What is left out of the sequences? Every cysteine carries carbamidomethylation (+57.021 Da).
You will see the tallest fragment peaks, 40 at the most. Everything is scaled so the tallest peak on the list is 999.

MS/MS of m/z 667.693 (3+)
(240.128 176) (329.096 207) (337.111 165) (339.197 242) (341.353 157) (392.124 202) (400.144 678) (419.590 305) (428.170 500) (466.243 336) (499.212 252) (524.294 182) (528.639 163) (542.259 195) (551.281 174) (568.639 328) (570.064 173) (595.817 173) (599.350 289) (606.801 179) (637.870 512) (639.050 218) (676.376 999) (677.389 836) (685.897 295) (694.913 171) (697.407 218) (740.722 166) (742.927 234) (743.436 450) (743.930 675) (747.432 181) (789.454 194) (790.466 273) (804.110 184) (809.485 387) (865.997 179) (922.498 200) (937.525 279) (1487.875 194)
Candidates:
1) ASDGSVPLPLQFLPLHPGR, probability 60%
Identified fragments:
(240.128 176)[?] (329.096 207)[?] (337.111 165)[?] (339.197 242)[?] (341.353 157)[?] (392.124 202)[?] (400.144 678)[b5-H2O] (419.590 305)[?] (428.170 500)[?] (466.243 336)[y4] (499.212 252)[b6-H2O] (524.294 182)[y9-NH3++] (528.639 163)[?] (542.259 195)[?] (551.281 174)[?] (568.639 328)[?] (570.064 173)[?] (595.817 173)[?] (599.350 289)[?] (606.801 179)[?] (637.870 512)[y11++] (639.050 218)[?] (676.376 999)[y6] (677.389 836)[?] (685.897 295)[y12-NH3++] (694.913 171)[?] (697.407 218)[?] (740.722 166)[?] (742.927 234)[y13++] (743.436 450)[?] (743.930 675)[?] (747.432 181)[?] (789.454 194)[?] (790.466 273)[?] (804.110 184)[?] (809.485 387)[?] (865.997 179)[?] (922.498 200)[?] (937.525 279)[?] (1487.875 194)[?]

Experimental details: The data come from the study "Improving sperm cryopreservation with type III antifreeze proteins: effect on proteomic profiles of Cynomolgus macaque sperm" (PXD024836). Sample conditions: organism: Macaca fascicularis; material: sperm. Enzymatic digestion was performed using trypsin. Note that the instrument was timsTOF Pro.